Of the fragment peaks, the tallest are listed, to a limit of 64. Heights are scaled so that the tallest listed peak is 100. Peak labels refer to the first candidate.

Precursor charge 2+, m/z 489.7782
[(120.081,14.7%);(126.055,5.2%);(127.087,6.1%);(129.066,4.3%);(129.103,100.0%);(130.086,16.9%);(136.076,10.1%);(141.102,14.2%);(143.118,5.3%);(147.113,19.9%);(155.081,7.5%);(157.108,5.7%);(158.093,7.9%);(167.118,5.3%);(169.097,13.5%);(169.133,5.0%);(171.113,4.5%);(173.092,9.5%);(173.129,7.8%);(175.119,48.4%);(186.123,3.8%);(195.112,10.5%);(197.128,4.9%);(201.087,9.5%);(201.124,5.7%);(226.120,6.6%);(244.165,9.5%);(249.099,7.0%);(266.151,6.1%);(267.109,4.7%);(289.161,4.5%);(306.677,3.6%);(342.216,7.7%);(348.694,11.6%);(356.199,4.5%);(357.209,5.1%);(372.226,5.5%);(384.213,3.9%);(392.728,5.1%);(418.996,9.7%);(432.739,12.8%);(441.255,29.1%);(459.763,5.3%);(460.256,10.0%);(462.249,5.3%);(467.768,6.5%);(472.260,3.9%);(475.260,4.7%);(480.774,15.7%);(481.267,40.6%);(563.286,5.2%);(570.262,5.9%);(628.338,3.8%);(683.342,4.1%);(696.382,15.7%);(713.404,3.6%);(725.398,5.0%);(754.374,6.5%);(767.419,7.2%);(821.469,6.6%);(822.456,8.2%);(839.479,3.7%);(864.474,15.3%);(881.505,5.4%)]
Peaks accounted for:
175.119: y1+ +R
460.256: y4+ +PTS
713.404: y6+ +PR
357.209: y6++
392.728: y7++ +A
881.505: y8+ +P
441.255: y8++
195.112: b2+ +PP
266.151: b3+ +A
157.108: y1-H2O+
158.093: y1-NH3+
696.382: y6-NH3+
348.694: y6-NH3++
767.419: y7-NH3+
384.213: y7-NH3++
864.474: y8-NH3+
432.739: y8-NH3++
167.118: a2+
480.774: precursor-H2O++
481.267: precursor-NH3++
Top candidate: PPAPRPTSR (prob. 98%)
Modifications: none
Bonds covered: 5 of 8
Protein: RNA-binding protein FXR2 (FXR2, P51116)
Protein positions: 493-501
Protein's organism: Homo sapiens
Observed mass: 977.542 Da
Specificity: one end was not made by the enzyme
Order not shown by the fragments: P4-R5, P6-S8

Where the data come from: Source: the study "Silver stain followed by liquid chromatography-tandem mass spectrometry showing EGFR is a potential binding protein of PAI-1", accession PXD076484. In terms of species, the sample is from Homo sapiens. Sample details: strain: Panc-1; material: pancreatic ductal adenocarcinoma cells; treatment: pull-down with bait Flag-PAI-1; extract: anti-Flag immunoprecipitate. Digest: trypsin. Spectra were acquired by HCD fragmentation; the instrument was Q Exactive Plus.